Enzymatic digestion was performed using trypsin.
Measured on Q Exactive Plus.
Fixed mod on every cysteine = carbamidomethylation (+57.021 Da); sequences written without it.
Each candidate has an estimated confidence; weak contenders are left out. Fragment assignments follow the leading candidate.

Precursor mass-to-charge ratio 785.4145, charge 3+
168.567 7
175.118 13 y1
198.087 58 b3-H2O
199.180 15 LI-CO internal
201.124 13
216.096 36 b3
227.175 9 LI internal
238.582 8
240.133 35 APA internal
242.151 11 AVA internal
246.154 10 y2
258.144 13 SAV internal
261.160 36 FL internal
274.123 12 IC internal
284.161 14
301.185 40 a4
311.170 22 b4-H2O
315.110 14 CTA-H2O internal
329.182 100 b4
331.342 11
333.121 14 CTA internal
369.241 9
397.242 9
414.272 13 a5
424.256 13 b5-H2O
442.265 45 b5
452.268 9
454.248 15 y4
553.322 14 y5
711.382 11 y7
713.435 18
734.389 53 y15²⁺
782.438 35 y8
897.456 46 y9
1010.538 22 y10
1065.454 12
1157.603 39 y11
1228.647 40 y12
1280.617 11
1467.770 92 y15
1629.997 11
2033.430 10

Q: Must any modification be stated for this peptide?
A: No, none to report.

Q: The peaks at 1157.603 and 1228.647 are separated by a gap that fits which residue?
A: gap=71.044; residue=alanine (A); residue mass=71.037

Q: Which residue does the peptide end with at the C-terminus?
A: R, that is, arginine.

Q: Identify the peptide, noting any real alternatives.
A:
#1 GSALIICTAPAAAFLDASAVAHAR | 0.99

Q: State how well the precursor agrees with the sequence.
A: From the calculated m/z, 785.4144, an error of +0.2 ppm follows.

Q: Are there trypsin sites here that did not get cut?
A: Missed sites: 0.